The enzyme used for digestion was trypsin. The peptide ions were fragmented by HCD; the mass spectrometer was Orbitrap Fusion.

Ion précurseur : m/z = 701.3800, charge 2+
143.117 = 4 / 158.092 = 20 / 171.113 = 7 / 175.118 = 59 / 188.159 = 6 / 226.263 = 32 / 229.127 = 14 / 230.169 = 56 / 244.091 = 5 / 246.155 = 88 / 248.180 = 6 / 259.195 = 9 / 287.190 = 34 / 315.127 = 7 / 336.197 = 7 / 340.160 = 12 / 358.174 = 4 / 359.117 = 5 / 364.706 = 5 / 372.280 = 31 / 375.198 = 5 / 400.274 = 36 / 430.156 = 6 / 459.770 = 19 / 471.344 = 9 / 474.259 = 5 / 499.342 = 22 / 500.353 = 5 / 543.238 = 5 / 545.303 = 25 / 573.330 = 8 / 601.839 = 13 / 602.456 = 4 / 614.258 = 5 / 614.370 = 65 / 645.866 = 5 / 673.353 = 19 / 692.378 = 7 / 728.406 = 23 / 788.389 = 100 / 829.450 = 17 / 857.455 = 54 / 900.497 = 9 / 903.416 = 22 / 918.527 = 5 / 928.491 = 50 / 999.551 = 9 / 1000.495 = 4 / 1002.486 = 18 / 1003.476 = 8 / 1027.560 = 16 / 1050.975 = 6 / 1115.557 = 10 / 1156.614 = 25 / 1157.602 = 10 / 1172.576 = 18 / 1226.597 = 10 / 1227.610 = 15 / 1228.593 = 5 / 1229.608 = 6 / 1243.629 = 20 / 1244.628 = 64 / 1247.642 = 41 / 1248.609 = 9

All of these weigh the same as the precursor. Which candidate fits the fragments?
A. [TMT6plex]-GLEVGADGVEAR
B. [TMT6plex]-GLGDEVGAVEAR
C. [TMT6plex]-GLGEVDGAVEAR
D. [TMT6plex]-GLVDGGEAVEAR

Answer: D

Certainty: 99%
Fragment annotation:
* 143.117 = int. AV-CO
* 158.092 = y1-NH3
* 171.113 = int. AV
* 175.118 = y1
* 229.127 = y2-NH3
* 230.169 = whole tag
* 244.091 = int. GGE
* 246.155 = y2
* 259.195 = a1
* 287.190 = b1
* 315.127 = int. GGEA
* 358.174 = y3-NH3
* 359.117 = int. DGGE
* 372.280 = a2
* 375.198 = y3
* 400.274 = b2
* 471.344 = a3
* 499.342 = b3
* 545.303 = y5
* 614.370 = b4
* 692.378 = precursor-H2O++
* 728.406 = b6
* 788.389 = y8
* 857.455 = b7
* 900.497 = a8
* 903.416 = y9
* 928.491 = b8
* 1002.486 = y10
* 1027.560 = b9
* 1115.557 = y11